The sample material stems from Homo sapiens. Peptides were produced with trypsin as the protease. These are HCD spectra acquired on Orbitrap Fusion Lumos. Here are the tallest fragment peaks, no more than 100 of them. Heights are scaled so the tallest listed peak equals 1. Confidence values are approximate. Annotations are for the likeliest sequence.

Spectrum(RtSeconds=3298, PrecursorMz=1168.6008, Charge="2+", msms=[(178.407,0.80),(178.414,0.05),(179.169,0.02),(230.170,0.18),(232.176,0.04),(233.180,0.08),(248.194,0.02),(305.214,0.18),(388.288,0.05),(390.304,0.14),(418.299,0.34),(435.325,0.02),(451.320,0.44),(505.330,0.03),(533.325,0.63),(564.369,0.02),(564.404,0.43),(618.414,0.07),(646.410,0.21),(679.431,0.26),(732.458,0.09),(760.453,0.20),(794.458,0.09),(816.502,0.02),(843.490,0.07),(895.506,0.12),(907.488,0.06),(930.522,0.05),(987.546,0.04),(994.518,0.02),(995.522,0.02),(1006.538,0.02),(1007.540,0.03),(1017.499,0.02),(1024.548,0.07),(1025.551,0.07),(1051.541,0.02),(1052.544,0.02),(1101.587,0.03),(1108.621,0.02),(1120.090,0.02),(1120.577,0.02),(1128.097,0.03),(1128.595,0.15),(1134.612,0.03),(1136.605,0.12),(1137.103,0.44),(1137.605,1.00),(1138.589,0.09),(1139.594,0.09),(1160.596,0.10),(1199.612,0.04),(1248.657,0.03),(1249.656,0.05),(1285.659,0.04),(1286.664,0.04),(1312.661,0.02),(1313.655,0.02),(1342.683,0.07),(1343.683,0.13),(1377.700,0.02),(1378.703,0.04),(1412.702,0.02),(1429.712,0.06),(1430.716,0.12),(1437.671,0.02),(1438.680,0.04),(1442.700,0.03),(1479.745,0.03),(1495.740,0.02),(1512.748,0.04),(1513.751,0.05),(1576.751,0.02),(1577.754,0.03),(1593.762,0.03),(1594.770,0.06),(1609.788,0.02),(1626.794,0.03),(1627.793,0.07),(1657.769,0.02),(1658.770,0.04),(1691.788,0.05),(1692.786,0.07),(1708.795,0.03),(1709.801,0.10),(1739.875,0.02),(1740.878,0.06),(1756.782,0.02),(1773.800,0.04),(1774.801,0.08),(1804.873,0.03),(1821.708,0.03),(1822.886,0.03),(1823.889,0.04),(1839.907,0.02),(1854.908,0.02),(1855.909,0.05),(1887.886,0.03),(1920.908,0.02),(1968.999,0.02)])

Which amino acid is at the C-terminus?
Lysine, K.

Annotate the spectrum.
y1: 451.320
y2: 564.404
y3: 679.431
y4: 794.458
y5: 895.506
y6: 1024.548
y7: 1138.589
y8: 1285.659
y9: 1342.683
y10: 1429.712
y11: 1576.751
b1: 418.299
b2: 533.325
b3: 646.410
b4: 760.453
b5: 907.488
b6: 994.518
b7: 1051.541
b9: 1312.661
b12: 1657.769
y6-H2O: 1006.538
y7-H2O: 1120.577
y11-CH4SO: 1512.748
y12-CH4SO: 1626.794
y13-CH4SO: 1739.875
y14-CH4SO: 1854.908
b5-CH4SO: 843.490
b6-CH4SO: 930.522
b7-CH4SO: 987.546
b8-CH4SO: 1134.612
b9-CH4SO: 1248.657
b10-CH4SO: 1377.700
b12-CH4SO: 1593.762
b13-CH4SO: 1708.795
a1: 390.304
a2: 505.330
a3: 618.414
a4: 732.458
precursor-CH4SO^2+: 1136.605
intact tag: 305.214
y6 13C: 1025.551
b7 13C: 1052.544
y7 13C: 1139.594
y8 13C: 1286.664
b9 13C: 1313.655
y11-CH4SO 13C: 1513.751
y11 13C: 1577.754
b12 13C: 1658.770

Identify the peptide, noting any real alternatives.
[+304.2071]-IDINM[+15.9949]SGFNETDDLK[+304.2071]
Posterior probability: 0.99

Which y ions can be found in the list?
y1, y2, y3, y4, y5, y6, y7, y8, y9, y10 and y11.

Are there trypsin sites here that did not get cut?
Zero missed sites.

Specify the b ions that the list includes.
b1, b2, b3, b4, b5, b6, b7, b9 and b12.